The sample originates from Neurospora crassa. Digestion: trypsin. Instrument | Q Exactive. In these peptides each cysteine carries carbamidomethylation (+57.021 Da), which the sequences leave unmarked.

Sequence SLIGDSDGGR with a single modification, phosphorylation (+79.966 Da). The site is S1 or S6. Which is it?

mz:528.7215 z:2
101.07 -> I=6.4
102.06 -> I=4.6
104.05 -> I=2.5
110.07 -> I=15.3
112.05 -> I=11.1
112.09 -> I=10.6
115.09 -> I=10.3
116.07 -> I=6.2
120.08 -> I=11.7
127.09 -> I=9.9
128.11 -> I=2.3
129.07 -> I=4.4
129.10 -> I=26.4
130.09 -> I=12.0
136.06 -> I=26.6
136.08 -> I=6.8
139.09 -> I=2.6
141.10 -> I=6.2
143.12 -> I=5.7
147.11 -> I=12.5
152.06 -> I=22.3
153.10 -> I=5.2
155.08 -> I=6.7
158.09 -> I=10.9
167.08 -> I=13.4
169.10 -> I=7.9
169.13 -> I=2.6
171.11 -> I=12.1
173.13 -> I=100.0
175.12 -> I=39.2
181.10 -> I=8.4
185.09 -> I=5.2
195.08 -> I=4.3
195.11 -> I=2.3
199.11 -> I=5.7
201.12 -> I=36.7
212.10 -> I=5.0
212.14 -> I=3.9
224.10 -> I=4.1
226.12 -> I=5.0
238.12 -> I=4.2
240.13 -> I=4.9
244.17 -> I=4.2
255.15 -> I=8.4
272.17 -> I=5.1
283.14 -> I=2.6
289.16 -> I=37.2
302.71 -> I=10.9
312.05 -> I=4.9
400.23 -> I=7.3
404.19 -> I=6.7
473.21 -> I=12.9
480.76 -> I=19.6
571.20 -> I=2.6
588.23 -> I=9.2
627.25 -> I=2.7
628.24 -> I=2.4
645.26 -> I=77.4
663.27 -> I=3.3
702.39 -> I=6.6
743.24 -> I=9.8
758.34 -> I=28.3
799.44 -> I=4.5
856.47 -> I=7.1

Assigned site S6: SLIGDS(ph)DGGR. The ion evidence from b2 at 201.12 and y7 at 743.24 matches a modified S6 and not a modification on S1.

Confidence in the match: 99%
Ion assignments:
m/z 173.13: a2
m/z 645.26: y7-H3PO4
m/z 175.12: y1
m/z 289.16: y3
m/z 201.12: b2
m/z 758.34: y8-H3PO4
m/z 473.21: y5-H3PO4
m/z 171.11: int. IG
m/z 158.09: y1-NH3
m/z 112.09: imm(R-NH3)
m/z 743.24: y7
m/z 588.23: y6-H3PO4
m/z 404.19: y4
m/z 143.12: int. IG-CO